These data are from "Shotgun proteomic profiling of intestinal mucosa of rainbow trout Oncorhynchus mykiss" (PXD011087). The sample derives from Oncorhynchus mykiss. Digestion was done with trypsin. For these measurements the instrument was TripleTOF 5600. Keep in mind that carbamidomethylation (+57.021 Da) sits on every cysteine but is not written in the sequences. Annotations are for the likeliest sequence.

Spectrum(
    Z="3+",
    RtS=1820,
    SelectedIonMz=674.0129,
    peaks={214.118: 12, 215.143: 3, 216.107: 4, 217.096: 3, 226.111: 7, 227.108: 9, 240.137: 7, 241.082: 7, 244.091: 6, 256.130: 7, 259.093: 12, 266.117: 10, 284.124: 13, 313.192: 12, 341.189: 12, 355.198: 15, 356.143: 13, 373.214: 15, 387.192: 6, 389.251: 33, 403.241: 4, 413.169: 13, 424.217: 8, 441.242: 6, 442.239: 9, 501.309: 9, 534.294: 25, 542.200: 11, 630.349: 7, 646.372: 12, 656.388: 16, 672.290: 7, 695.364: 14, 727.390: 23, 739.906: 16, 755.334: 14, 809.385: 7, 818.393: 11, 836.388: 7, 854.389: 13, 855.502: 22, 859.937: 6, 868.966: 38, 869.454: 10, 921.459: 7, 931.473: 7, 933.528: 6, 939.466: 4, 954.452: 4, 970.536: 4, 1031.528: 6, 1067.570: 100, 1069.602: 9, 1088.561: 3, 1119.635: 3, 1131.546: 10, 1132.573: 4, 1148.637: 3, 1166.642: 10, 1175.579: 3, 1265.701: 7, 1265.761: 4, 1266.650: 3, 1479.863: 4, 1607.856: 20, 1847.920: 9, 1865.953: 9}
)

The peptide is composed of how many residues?
Residue count: 19.

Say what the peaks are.
373.214 y3 +PEK, 501.309 y4 +K, 630.349 y5 +E, 727.390 y6 +P, 855.502 y7 +K, 970.536 y8 +D, 1067.570 y9 +P, 534.294 y9(2+), 1166.642 y10 +V, 1265.701 y11 +V, 739.906 y14(2+) +GGV, 1607.856 y15 +E, 868.966 y16(2+) +E, 1865.953 y17 +E, 284.124 b3 +GPE, 413.169 b4 +E, 542.200 b5 +E, 755.334 b8 +GGV, 854.389 b9 +V, 355.198 y3-H2O, 1148.637 y10-H2O, 859.937 y16-H2O(2+), 1847.920 y17-H2O, 266.117 b3-H2O, 836.388 b9-H2O, 256.130 a3, 214.118 int(GGV), 241.082 int(EE-H2O), 244.091 int(EGG), 259.093 int(EE), 356.143 int(PEE)

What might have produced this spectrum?
GPEEEGGVVVPDKPEKPEK (prob. 99%)